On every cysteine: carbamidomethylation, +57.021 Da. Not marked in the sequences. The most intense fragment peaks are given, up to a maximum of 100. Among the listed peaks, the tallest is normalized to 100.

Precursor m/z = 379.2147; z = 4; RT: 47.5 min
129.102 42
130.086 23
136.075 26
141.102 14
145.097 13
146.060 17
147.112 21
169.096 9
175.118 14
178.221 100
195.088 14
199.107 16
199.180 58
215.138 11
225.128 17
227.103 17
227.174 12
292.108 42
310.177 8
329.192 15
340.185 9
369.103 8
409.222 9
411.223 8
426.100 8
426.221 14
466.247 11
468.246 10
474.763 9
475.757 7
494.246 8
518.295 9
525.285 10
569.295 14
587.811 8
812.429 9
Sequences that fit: {"LLPELHK[+114.0429]TGTYK": "99%"}
Molecular formula: C69H112N18O20; Protein: Long-chain fatty acid transport protein 4 (SLC27A4, Q6P1M0); Location: 584-595; Taxon: Homo sapiens; Neutral mass: 1512.830 Da
Ions assigned: 199.18: a2+; 129.10: y1-H2O+; 136.08: Imm-Y; 130.09: y1-NH3+; 147.11: y1+; 569.30: y5+; 227.17: b2+; 468.25: y4+; 340.19: internal LPE; 411.22: y3+; 310.18: y2+

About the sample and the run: The sample is from Homo sapiens. The sample: strain: HEK293T; material: cells; genotype: mysterin RING finger mutant (H4014N) overexpression; extract: K-ε-GG ubiquitin remnant peptide enrichment. The sample was digested using trypsin. Acquisition details: instrument Orbitrap Fusion Lumos, fragmentation HCD.